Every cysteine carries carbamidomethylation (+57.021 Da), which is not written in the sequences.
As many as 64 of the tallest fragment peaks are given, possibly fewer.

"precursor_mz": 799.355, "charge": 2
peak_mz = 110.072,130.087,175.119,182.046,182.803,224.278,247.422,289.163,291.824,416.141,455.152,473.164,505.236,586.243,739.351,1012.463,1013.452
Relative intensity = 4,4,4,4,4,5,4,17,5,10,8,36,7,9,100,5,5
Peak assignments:
175.119 y1 +R
289.163 y2 +N
505.236 y4 +SE
739.351 y6 +PH
1012.463 y8 +CI
416.141 b5
473.164 b6 +G
586.243 b7 +I
455.152 b6-18
110.072 immonium H
Match: [Formyl]-GASDGGICIPHSENR [85%] / other [15%]
Modifications: formylation on the N-terminus
Bonds covered: 7 of 14
Protein's organism: Sordaria macrospora
Precursor neutral mass: 1596.695 Da

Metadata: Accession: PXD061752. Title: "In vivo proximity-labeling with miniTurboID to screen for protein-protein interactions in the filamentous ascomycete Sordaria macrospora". In terms of species, the sample is from Sordaria macrospora. Mycelium grown 3 days in BMM, biotin pulse; lysis, Strep-Tactin affinity capture of biotinylated proteins, SDS-PAGE, in-gel trypsin digestion, C18 StageTips; nanoLC C18 on Q Exactive HF, data-dependent top10 HCD; MaxQuant LFQ. Sample details: material: mycelium, biotin affinity-enriched proteins; medium: Biomalt maize medium. Proteolytic enzyme: trypsin. The data come from Q Exactive HF. Fragment peaks have been charge-reduced to 1+ wherever their charge could be determined.